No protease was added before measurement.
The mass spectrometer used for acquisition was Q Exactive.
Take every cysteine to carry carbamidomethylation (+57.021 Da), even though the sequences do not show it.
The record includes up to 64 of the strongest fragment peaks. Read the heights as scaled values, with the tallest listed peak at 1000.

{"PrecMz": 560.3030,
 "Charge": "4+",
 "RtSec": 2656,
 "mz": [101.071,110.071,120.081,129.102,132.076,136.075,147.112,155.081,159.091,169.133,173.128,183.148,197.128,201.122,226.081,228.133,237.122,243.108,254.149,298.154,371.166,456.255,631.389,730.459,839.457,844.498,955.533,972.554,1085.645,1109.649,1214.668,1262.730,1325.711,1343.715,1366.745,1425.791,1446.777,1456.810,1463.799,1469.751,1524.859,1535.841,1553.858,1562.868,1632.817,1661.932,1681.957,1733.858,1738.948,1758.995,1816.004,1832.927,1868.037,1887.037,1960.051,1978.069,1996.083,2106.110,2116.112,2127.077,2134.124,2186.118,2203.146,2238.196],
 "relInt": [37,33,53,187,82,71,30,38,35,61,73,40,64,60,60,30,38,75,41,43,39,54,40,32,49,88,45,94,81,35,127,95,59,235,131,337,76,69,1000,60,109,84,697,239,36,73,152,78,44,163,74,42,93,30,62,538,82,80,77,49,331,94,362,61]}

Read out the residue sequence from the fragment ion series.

The precursor ion (m/z 560.3030, charge 4+) has a neutral mass of 2237.183 Da.

y series, reading in from the C-terminus, initial value water plus a proton (19.018):
y1 147.112: +128.094 = K
y 631.389: +484.277 = a gap (residues unknown)
y 730.459: +99.070 = V
y 844.498: +114.039 = N
y 972.554: +128.056 = Q
y 1085.645: +113.091 = L/I
y 1214.668: +129.023 = E
y 1343.715: +129.047 = E
y 1456.810: +113.095 = L/I
y 1553.858: +97.048 = P
y 1681.957: +128.099 = K
y 1868.037: +186.080 = W
y 1996.083: +128.046 = Q
How far from the last y ion to MH+? 242.11 = tentatively E + L/I, or N + Q, order unknown

Reading from the N-terminal end, the b series starts at a proton (1.007):
b2 243.108: +242.101 = tentatively N + Q, order unknown
b3 371.166: +128.058 = Q

What the steps support is <gap 242.101>QWKPLEELQNV<gap 484.277>K; they leave the rest open. L = Leu or Ile.

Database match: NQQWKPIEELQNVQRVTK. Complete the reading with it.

242.101 Da is NQ, whose residues add up to 242.102.
484.277 Da is QRVT, whose residues add up to 484.276.
The whole peptide comes to 2237.192 Da, against 2237.183 measured.

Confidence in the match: 99%
Interpreted peaks:
101.071	immonium Q
129.102	y1-18
147.112	y1
159.091	immonium W
226.081	b2-17
243.108	b2
371.166	b3
631.389	y5
730.459	y6
844.498	y7
955.533	y8-17
972.554	y8
1085.645	y9
1214.668	y10
1325.711	y11-18
1343.715	y11
1456.810	y12
1535.841	y13-18
1553.858	y13
1681.957	y14
1868.037	y15
1978.069	y16-18
1996.083	y16
2106.110	y17-18
2238.196	precursor